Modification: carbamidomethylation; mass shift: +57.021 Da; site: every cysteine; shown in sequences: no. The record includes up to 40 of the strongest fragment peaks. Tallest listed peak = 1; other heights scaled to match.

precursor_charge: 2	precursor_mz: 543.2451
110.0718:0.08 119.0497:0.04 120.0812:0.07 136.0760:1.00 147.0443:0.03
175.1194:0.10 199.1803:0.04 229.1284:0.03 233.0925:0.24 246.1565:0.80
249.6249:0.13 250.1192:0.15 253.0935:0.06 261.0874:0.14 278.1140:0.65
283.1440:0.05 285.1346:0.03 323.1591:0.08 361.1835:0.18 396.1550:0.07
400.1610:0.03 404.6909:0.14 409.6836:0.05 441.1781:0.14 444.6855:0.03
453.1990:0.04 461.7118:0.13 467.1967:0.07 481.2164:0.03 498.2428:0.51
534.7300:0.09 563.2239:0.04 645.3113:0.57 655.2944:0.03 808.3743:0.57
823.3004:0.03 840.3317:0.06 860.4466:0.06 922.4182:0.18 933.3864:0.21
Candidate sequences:
- YNYFHDAR - 0.99
PTMs: none | Chemical formula: C50H64N14O14 | Error: +2.8 ppm | Share of listed intensity explained: 87% | Bonds covered: 7 of 7 | Order taken from the database: none
Identified fragments:
imm H: 110.0718
imm F: 120.0812
imm Y: 136.0760
y1+: 175.1194
y2-NH3+: 229.1284
y2+: 246.1565
y4++: 249.6249
a2+: 250.1192
int HD: 253.0935
b2-NH3+: 261.0874
b2+: 278.1140
int FH: 285.1346
y5++: 323.1591
y3+: 361.1835
int FHD: 400.1610
y6++: 404.6909
b3+: 441.1781
y7-NH3++: 453.1990
y7++: 461.7118
y4-NH3+: 481.2164
y4+: 498.2428
parent-NH3++: 534.7300
int YFHD: 563.2239
y5+: 645.3113
y6+: 808.3743
b6-NH3+: 823.3004
b6+: 840.3317
y7+: 922.4182

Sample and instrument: Derived from Homo sapiens. Dissociation method: HCD.